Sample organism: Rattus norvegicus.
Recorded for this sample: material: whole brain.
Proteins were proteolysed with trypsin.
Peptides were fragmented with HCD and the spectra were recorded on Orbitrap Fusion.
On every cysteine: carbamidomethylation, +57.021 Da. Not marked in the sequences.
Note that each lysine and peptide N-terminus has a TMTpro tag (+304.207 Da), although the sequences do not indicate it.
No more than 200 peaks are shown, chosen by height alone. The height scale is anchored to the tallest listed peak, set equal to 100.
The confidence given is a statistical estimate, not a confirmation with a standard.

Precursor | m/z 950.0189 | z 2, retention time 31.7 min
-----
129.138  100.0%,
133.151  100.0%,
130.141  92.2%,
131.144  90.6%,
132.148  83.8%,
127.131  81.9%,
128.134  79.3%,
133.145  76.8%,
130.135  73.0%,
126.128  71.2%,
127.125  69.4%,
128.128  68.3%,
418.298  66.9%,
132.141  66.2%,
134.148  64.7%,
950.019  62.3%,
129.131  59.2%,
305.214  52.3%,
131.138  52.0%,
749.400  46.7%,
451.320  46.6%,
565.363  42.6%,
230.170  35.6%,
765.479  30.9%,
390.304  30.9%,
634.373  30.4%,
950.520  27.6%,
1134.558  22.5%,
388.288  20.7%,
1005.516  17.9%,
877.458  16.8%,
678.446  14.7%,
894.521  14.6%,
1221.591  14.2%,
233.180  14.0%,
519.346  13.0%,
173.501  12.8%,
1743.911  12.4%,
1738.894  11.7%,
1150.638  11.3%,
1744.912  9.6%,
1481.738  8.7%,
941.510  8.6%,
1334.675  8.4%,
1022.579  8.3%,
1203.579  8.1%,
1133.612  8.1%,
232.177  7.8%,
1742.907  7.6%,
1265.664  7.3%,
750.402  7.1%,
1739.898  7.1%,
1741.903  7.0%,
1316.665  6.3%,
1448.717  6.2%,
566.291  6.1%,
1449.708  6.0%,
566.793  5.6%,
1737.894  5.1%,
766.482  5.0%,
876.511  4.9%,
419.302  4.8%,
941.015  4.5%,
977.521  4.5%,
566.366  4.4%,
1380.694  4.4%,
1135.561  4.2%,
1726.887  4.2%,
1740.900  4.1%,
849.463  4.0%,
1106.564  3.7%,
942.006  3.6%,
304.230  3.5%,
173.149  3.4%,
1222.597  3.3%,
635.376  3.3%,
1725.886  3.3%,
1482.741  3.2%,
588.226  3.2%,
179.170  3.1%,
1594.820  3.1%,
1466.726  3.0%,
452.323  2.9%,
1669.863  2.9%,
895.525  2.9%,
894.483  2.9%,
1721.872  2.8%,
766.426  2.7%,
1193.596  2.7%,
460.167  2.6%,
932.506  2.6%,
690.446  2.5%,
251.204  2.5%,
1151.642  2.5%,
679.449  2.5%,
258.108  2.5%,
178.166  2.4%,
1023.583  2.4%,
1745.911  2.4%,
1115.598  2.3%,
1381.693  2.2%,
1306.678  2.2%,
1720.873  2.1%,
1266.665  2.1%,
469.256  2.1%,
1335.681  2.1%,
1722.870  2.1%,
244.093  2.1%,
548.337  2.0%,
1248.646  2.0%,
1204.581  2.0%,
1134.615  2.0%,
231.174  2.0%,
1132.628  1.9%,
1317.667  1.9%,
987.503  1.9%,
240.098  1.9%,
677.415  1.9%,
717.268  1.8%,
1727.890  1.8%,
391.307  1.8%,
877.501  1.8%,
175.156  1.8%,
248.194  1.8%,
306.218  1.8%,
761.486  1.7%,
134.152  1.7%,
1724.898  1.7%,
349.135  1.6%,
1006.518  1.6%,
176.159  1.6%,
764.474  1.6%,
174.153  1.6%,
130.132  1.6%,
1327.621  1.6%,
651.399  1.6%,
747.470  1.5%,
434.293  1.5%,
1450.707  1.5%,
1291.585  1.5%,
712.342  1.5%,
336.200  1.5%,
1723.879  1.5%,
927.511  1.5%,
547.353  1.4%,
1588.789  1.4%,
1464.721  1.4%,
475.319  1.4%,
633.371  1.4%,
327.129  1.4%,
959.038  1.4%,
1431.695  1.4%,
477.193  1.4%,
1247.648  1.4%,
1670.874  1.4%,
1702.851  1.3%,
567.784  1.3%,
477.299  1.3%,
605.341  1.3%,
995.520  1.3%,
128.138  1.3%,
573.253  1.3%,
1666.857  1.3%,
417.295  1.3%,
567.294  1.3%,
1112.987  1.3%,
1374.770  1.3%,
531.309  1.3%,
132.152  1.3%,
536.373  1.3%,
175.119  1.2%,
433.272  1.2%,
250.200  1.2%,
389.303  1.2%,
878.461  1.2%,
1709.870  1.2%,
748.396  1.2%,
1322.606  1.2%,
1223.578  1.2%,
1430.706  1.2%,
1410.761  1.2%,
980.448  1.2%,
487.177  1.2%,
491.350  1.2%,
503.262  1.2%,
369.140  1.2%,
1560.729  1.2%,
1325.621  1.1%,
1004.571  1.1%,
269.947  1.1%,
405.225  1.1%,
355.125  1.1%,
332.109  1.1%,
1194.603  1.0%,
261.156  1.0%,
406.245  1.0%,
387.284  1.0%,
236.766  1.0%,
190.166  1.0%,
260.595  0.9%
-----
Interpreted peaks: 451.320: y_1 +K, 565.363: y_2 +N, 678.446: y_3 +L, 765.479: y_4 +S, 894.521: y_5 +E, 1022.579: y_6 +Q, 1150.638: y_7 +Q, 1265.664: y_8 +D, 1380.694: y_9 +D, 1481.738: y_10 +T, 418.298: b_1 +I, 519.346: b_2 +T, 634.373: b_3 +D, 749.400: b_4 +D, 877.458: b_5 +Q, 1005.516: b_6 +Q, 1134.558: b_7 +E, 1221.591: b_8 +S, 1334.675: b_9 +L, 1448.717: b_10 +N, 434.293: y_1-NH3, 547.353: y_2-H2O, 548.337: y_2-NH3, 747.470: y_4-H2O, 876.511: y_5-H2O, 877.501: y_5-NH3, 1004.571: y_6-H2O, 1132.628: y_7-H2O, 1133.612: y_7-NH3, 1247.648: y_8-H2O, 1248.646: y_8-NH3, 1464.721: y_10-NH3, 987.503: b_6-H2O, 1203.579: b_8-H2O, 1316.665: b_9-H2O, 1430.706: b_10-H2O, 1431.695: b_10-NH3, 390.304: a_1, 491.350: a_2, 849.463: a_5, 977.521: a_6, 1106.564: a_7, 1193.596: a_8, 1306.678: a_9, 941.015: prec-H2O^2, 941.510: prec-NH3^2, 950.019: prec^2, 240.098: int(QE-H2O), 244.093: int(DQ), 258.108: int(QE), 332.109: int(TDD), 460.167: int(TDDQ), 487.177: int(DDQQ), 305.214: whole tag, 126.128: reporter, 127.125: reporter, 127.131: reporter, 128.128: reporter, 128.134: reporter, 128.138: reporter, 129.131: reporter, 129.138: reporter, 130.132: reporter, 130.135: reporter, 130.141: reporter, 131.138: reporter, 131.144: reporter, 132.141: reporter, 132.148: reporter, 132.152: reporter, 133.145: reporter, 133.151: reporter, 134.148: reporter, 134.152: reporter, 306.218: whole tag 13C, 391.307: a_1 13C, 419.302: b_1 13C, 452.323: y_1 13C, 566.366: y_2 13C, 635.376: b_3 13C, 679.449: y_3 13C, 750.402: b_4 13C, 766.482: y_4 13C, 878.461: b_5 13C, 895.525: y_5 13C, 942.006: prec-NH3^2 13C, 950.520: prec^2 13C, 1006.518: b_6 13C, 1023.583: y_6 13C, 1134.615: y_7-NH3 13C, 1135.561: b_7 13C, 1151.642: y_7 13C, 1194.603: a_8 13C, 1204.581: b_8-H2O 13C, 1222.597: b_8 13C, 1266.665: y_8 13C, 1317.667: b_9-H2O 13C, 1335.681: b_9 13C, 1381.693: y_9 13C, 1449.708: b_10 13C, 1450.707: b_10 13C2, 1482.741: y_10 13C
Proposed sequence: ITDDQQESLNK, 0.99
Modified residues: only the fixed ones
Cleavages seen: 10 of 10
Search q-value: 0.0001
Precursor neutral mass: 1898.023 Da